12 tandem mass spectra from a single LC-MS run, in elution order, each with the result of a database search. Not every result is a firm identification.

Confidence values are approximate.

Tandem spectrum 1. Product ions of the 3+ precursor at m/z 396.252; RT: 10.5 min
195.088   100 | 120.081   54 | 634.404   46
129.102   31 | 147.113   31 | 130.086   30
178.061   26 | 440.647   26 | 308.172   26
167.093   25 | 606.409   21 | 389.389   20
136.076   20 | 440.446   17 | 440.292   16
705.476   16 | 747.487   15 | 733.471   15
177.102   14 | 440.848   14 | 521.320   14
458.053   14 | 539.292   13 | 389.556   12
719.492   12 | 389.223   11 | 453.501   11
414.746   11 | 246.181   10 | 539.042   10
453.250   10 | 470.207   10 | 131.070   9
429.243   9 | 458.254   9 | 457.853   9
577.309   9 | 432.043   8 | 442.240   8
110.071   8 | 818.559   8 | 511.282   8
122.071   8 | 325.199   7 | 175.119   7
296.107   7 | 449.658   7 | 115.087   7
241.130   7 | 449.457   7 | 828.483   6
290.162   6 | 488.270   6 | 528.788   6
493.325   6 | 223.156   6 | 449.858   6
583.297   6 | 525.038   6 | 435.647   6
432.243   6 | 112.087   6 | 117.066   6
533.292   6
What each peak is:
* 147.113 = y1 +K
* 246.181 = y2 +V
* 440.292 = y8^2
* 195.088 = b2 +GH
* 308.172 = b3 +L
* 828.483 = b8
* 414.746 = b8^2
* 129.102 = y1-H2O
* 130.086 = y1-NH3
* 290.162 = b3-H2O
* 458.254 = b5-H2O
* 167.093 = a2
* 325.199 = internal PAR
* 521.320 = internal PARPV
* 634.404 = internal PARPVI
* 110.071 = Imm-H
* 112.087 = Imm-R-NH3
Ranking:
#1 GHLPARPVIVK | near certain
PTMs: none; Elemental formula: C55H95N17O12; Calculated mass: 1185.7346 Da; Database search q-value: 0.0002

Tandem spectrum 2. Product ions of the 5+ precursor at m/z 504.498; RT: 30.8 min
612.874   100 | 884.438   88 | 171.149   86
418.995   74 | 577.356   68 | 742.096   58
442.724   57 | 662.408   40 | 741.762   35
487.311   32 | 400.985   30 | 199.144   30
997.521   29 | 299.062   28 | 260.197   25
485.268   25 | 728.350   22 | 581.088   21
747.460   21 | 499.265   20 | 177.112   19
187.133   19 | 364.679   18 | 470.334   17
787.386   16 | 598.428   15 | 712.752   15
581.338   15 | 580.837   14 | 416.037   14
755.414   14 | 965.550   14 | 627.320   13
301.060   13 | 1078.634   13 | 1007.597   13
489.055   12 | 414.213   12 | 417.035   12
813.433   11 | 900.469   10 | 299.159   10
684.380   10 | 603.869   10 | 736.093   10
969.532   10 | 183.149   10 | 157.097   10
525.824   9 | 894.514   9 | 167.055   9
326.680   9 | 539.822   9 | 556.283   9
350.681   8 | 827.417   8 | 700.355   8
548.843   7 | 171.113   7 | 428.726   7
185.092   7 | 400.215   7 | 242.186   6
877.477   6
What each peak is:
* 260.197 = y2 +LK
* 470.334 = y4 +PI
* 598.428 = y5 +K
* 548.843 = y10^2
* 577.356 = y11^2 +G
* 612.874 = y12^2 +A
* 662.408 = y13^2 +V
* 747.460 = y15^2 +GI
* 712.752 = y21^3
* 741.762 = y22^3 +S
* 199.144 = b2 +VV
* 242.186 = y2-H2O
* 603.869 = y12-H2O^2
* 894.514 = b19-H2O^2
* 171.149 = a2
* 742.096 = y22^3 iso1
Ranking:
#1 VVPSANRAMVGIVAGGGRIDKPILK | very likely
PTMs: none; Elemental formula: C111H196N34O30S; Calculated mass: 2517.4577 Da; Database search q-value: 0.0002

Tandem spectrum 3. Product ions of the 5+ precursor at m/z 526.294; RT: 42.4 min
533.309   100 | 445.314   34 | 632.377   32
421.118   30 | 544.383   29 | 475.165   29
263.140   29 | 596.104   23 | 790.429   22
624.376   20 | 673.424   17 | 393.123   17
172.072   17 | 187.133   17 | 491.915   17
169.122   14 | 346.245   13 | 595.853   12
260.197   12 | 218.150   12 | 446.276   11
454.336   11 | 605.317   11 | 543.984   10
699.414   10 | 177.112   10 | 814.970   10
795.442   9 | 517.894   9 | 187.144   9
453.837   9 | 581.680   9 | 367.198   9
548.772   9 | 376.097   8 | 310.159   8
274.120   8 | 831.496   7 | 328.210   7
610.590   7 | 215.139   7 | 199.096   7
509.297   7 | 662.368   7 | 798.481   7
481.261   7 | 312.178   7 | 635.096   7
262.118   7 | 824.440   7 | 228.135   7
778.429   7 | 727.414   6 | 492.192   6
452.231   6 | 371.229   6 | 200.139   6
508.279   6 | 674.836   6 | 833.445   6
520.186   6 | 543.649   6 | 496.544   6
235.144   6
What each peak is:
* 218.150 = y2 +AK
* 346.245 = y3 +K
* 445.314 = y4 +V
* 544.383 = y5 +V
* 673.424 = y6 +E
* 831.496 = y8 +GT
* 814.970 = y15^2
* 543.649 = y15^3
* 172.072 = b2 +GN
* 200.139 = y2-H2O
* 328.210 = y6-H2O^2
* 790.429 = b14-NH3^2
* 371.229 = internal IEK
* 543.984 = y15^3 iso1
Ranking:
#1 GNQDTIEKLTVRIQEAGTEVVKAK | very likely
PTMs: none; Elemental formula: C112H195N33O39; Calculated mass: 2626.4290 Da; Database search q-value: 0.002

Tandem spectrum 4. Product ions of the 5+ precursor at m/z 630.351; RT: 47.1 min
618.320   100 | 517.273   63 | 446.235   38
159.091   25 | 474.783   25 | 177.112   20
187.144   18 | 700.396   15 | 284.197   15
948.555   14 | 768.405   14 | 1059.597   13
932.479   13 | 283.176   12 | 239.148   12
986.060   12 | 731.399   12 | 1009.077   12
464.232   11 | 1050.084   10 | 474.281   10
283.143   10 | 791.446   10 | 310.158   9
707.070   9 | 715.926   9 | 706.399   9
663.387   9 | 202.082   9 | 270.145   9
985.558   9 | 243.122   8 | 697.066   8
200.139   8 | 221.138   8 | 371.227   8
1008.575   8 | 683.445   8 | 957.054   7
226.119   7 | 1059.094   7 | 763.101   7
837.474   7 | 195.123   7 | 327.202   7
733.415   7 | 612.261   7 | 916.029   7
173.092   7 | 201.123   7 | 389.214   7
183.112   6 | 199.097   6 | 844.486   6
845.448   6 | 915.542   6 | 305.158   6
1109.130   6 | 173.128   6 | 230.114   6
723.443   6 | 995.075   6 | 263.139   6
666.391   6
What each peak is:
* 389.214 = y3 +NQK
* 446.235 = y4 +G
* 517.273 = y5 +A
* 618.320 = y6 +T
* 731.399 = y7 +I
* 845.448 = y8 +N
* 932.479 = y9 +S
* 284.197 = b3 +LGL
* 666.391 = b12^2
* 715.926 = b13^2 +V
* 1008.575 = b18^2
* 1059.094 = b19^2 +T
* 706.399 = b19^3
* 1050.084 = b19-H2O^2
* 173.092 = internal TA
* 173.128 = internal TV-CO
* 183.112 = internal TV-H2O
* 201.123 = internal TV
* 202.082 = internal SN
* 230.114 = internal TAG
* 327.202 = internal NIV
* 159.091 = Imm-W
* 1009.077 = b18^2 iso1
* 1059.597 = b19^2 iso1
Ranking:
#1 LGLLLQHNKSNIVKEAAWTVSNITAGNQK | near certain
PTMs: none; Elemental formula: C139H231N41O42; Calculated mass: 3146.7200 Da; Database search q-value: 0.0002

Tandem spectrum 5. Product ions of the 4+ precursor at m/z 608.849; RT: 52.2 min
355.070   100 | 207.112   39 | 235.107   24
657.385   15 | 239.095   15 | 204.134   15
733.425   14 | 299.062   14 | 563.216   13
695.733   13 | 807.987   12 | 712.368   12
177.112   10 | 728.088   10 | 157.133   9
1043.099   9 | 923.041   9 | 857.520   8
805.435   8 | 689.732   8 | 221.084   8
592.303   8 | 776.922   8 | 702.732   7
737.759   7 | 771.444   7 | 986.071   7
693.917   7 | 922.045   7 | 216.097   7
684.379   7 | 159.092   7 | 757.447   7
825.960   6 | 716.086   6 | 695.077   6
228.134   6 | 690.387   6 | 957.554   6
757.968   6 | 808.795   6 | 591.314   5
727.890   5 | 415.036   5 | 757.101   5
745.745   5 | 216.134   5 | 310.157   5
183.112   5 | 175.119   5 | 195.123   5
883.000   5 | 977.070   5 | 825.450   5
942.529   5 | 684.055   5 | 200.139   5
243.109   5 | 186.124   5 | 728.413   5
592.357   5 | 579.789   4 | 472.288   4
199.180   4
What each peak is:
* 204.134 = y2 +GK
* 807.987 = y14^2
* 857.520 = y15^2 +V
* 922.045 = y16^2 +E
* 957.554 = y17^2 +A
* 986.071 = y18^2 +G
* 1043.099 = y19^2 +N
* 695.733 = y19^3
* 733.425 = y20^3 +L
* 757.101 = y21^3 +A
* 235.107 = b2 +YA
* 186.124 = y2-H2O
* 977.070 = y18-H2O^2
* 207.112 = a2
* 243.109 = internal NGA
Ranking:
#1 YALNGAEVTKIVMQRLVKVDGK | very likely
PTMs: none; Elemental formula: C108H186N30O31S; Calculated mass: 2431.3621 Da; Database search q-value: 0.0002

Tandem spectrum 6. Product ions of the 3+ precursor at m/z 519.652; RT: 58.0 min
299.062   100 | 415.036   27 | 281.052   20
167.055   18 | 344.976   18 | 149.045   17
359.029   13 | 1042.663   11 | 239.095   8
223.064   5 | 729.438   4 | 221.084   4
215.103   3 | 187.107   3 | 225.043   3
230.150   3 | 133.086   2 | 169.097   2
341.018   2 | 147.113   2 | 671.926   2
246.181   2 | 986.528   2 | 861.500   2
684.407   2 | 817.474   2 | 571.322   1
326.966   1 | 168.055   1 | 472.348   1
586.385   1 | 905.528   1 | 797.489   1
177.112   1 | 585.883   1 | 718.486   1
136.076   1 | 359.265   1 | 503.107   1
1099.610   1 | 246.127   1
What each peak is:
* 147.113 = y1 +K
* 246.181 = y2 +V
* 359.265 = y3 +L
* 472.348 = y4 +I
* 718.486 = y6 +FV
* 1042.663 = y9 +PNL
* 585.883 = y10^2 +K
* 671.926 = y12^2 +AT
* 729.438 = y13^2 +D
* 215.103 = b2 +VD
* 986.528 = b9
* 187.107 = a2
* 586.385 = y10^2 iso1
Ranking:
#1 VDATKPNLFVILVK | very likely
PTMs: none; Elemental formula: C74H125N17O19; Calculated mass: 1555.9338 Da; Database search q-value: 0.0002

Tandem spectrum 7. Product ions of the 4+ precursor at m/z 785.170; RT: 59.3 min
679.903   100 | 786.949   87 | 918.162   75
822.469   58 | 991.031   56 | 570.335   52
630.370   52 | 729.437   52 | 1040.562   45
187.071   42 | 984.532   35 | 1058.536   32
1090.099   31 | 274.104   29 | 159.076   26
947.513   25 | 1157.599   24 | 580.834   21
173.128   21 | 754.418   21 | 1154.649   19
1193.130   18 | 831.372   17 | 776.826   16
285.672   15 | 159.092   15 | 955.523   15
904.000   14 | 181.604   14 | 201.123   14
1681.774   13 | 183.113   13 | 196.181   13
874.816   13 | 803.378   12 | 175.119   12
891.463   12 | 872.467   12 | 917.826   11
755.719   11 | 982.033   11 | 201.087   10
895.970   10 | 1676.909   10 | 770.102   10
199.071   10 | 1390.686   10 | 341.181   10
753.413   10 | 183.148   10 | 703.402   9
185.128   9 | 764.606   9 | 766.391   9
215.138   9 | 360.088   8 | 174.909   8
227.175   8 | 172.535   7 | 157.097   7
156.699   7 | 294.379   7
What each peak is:
* 175.119 = y1 +R
* 570.335 = y6
* 285.672 = y6^2
* 754.418 = y8 +PS
* 580.834 = y11^2 +LRH
* 630.370 = y12^2 +V
* 679.903 = y13^2 +V
* 729.437 = y14^2 +V
* 786.949 = y15^2 +D
* 822.469 = y16^2 +A
* 904.000 = y17^2 +Y
* 947.513 = y18^2 +S
* 991.031 = y19^2 +S
* 1040.562 = y20^2 +V
* 1090.099 = y21^2 +V
* 874.816 = y25^3
* 917.826 = y26^3 +E
* 955.523 = y27^3 +L
* 984.532 = y28^3 +S
* 187.071 = b2 +GE
* 274.104 = b3 +S
* 831.372 = b8
* 1058.536 = b10 +KV
* 1157.599 = b11 +V
* 982.033 = y19-H2O^2
* 159.076 = a2
* 803.378 = a8
* 173.128 = internal SL-CO
* 183.113 = internal SL-H2O
* 201.123 = internal SL
Ranking:
#1 GESLEDSIKVVSSYADVVVLRHPSPGAVAR | near certain
PTMs: none; Elemental formula: C137H225N39O45; Calculated mass: 3136.6517 Da; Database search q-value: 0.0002

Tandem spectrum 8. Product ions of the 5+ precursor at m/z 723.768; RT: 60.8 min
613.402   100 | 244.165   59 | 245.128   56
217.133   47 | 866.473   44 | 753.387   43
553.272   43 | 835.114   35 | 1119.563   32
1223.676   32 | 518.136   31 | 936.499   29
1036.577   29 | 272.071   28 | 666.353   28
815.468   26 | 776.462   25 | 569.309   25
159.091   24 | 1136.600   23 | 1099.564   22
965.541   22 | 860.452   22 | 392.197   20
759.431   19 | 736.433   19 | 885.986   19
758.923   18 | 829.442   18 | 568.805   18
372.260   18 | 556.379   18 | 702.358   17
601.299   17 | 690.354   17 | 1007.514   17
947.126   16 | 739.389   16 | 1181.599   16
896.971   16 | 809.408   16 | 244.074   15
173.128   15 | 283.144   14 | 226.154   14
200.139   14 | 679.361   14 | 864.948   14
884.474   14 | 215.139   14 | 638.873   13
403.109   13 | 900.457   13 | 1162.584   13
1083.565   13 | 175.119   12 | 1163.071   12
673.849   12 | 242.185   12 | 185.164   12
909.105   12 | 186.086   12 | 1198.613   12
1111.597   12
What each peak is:
* 244.165 = y2 +PK
* 372.260 = y3 +K
* 556.379 = y5 +AL
* 613.402 = y6 +G
* 776.462 = y7 +Y
* 1119.563 = y10 +NDN
* 739.389 = y14^2
* 272.071 = b2 +[-17.0265]-QC[+57.0215]
* 403.109 = b3 +M
* 518.136 = b4 +D
* 1162.584 = b20^2
* 909.105 = b24^3
* 947.126 = b25^3 +N
* 226.154 = y2-H2O
* 759.431 = y7-NH3
* 244.074 = a2
Ranking:
#1 [-17.0265]-QC[+57.0215]MDVFSKNMNAKFLKLVVSATNDNYGALKPK | very likely
PTMs: cyclisation to pyroglutamate on the N-terminus and carbamidomethylation on C2; Elemental formula: C160H256N42O47S3; Calculated mass: 3613.8095 Da; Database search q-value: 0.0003

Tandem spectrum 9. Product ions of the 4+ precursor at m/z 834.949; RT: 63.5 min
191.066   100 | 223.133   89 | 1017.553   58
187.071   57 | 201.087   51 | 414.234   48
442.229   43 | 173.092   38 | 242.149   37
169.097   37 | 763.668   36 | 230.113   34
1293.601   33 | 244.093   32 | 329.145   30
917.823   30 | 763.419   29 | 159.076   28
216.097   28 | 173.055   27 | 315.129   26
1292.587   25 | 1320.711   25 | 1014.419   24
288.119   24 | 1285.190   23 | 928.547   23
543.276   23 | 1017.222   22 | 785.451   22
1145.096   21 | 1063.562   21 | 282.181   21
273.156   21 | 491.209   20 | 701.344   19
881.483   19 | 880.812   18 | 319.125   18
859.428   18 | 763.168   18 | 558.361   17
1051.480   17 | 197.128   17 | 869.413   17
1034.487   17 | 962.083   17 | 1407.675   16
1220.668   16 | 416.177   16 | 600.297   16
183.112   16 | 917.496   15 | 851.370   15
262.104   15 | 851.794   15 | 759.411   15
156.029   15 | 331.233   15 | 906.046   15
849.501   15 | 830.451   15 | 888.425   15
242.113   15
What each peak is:
* 331.233 = y3 +LAK
* 558.361 = y6 +AGV
* 928.547 = y9 +QEL
* 962.083 = y18^2
* 1220.668 = y22^2
* 1285.190 = y23^2 +E
* 1320.711 = y24^2 +A
* 880.812 = y24^3
* 1017.222 = y28^3
* 763.168 = y28^4
* 187.071 = b2 +DA
* 288.119 = b3 +T
* 159.076 = a2
* 830.451 = prec-H2O^4
* 763.419 = y28^4 iso1
* 763.668 = y28^4 iso2
* 1017.553 = y28^3 iso1
Ranking:
#1 DATPALQAEC[+57.0215]EDIIIKLDGLNKQELAGVLAK | very likely
PTMs: carbamidomethylation on C10; Elemental formula: C145H246N38O49S; Calculated mass: 3335.7647 Da; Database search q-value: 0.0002

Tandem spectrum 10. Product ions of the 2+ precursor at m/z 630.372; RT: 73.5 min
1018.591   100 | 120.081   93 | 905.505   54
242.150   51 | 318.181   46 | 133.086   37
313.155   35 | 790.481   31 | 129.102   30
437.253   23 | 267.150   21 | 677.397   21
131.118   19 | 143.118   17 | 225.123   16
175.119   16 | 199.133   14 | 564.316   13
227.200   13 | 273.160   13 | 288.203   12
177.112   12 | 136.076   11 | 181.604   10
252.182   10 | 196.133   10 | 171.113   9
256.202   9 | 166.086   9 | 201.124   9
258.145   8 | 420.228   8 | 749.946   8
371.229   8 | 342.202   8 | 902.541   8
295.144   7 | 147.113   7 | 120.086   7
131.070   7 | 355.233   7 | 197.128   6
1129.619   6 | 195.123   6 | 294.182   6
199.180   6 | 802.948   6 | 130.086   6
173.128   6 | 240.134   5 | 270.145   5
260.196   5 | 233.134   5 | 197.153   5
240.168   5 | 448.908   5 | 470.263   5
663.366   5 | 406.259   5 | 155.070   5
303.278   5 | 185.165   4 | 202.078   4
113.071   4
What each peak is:
* 175.119 = y1 +R
* 288.203 = y2 +L
* 564.316 = y4 +FE
* 677.397 = y5 +L
* 790.481 = y6 +L
* 905.505 = y7 +D
* 1018.591 = y8 +I
* 242.150 = b2 +LQ
* 355.233 = b3 +I
* 470.263 = b4 +D
* 1129.619 = y9-NH3
* 225.123 = b2-NH3
* 342.202 = internal IDL
* 120.081 = Imm-F
Ranking:
#1 LQIDLLFELR | near certain
PTMs: none; Elemental formula: C59H98N14O16; Calculated mass: 1258.7285 Da; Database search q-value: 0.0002

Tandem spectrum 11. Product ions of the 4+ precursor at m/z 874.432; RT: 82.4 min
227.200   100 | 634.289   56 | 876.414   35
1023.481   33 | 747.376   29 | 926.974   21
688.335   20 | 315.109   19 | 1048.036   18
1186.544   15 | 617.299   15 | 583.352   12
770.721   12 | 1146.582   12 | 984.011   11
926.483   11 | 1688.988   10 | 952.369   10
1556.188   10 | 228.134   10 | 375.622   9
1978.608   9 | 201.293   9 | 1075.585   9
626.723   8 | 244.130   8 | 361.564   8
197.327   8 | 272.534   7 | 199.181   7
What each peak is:
* 634.289 = y6
* 747.376 = y7 +L
* 876.414 = y8 +E
* 1023.481 = y9 +F
* 1186.544 = y10 +Y
* 926.483 = b15^2
* 1146.582 = b19-NH3^2
Ranking:
#1 EAYKFQENLIRTMVQIENTYFELGNSSNR | toss-up

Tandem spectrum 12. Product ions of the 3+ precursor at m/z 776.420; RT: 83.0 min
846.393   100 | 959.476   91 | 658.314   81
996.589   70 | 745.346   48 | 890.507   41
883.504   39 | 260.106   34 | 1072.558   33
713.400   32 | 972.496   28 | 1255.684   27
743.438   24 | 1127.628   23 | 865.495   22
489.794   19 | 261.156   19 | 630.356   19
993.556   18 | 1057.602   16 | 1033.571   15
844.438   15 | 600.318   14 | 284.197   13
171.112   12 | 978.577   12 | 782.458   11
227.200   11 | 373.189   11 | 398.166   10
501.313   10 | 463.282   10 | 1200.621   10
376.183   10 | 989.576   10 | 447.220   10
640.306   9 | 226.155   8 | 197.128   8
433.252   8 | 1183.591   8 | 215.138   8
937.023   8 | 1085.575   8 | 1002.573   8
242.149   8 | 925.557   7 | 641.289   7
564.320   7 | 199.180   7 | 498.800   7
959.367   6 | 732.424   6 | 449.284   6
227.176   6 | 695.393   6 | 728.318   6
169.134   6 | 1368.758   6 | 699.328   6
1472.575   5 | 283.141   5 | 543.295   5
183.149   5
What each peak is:
* 261.156 = y2 +NK
* 376.183 = y3 +D
* 447.220 = y4 +A
* 658.314 = y6 +PN
* 745.346 = y7 +S
* 846.393 = y8 +T
* 959.476 = y9 +I
* 1072.558 = y10 +I
* 1200.621 = y11 +Q
* 171.112 = b2 +GI
* 284.197 = b3 +L
* 782.458 = b8
* 883.504 = b9 +T
* 996.589 = b10 +I
* 498.800 = b10^2
* 1127.628 = b11 +M
* 564.320 = b11^2
* 1255.684 = b12 +Q
* 1368.758 = b13 +I
* 640.306 = y6-H2O
* 641.289 = y6-NH3
* 728.318 = y7-NH3
* 1183.591 = y11-NH3
* 865.495 = b9-H2O
* 433.252 = b9-H2O^2
* 978.577 = b10-H2O
* 489.794 = b10-H2O^2
* 732.424 = b14-H2O^2
* 197.128 = internal TI-H2O
* 199.180 = internal IL-CO
* 215.138 = internal TI
* 226.155 = internal PK
* 227.176 = internal IL
* 242.149 = internal QI
* 260.106 = internal MQ
* 283.141 = internal PNA
* 373.189 = internal IMQ
* 398.166 = internal PNAD
* 600.318 = internal PKAMAT
Ranking:
#1 GILPKAMATIMQIITSPNADNK | near certain
PTMs: none; Elemental formula: C101H175N27O31S2; Calculated mass: 2326.2389 Da; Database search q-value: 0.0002

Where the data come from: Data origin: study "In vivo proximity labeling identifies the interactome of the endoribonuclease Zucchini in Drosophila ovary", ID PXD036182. This one is from Drosophila melanogaster. Ovaries lysed in SDS, acetone precipitated, urea denatured, reduced, alkylated, trypsin digested; biotinylated peptides enriched on streptavidin beads and eluted with acetonitrile/TFA; label-free LC-MS/MS on Orbitrap Eclipse. The sample: material: ovary; extract: streptavidin-enriched biotinylated peptides. Proteins were digested with trypsin. Instrument: Orbitrap Eclipse, HCD.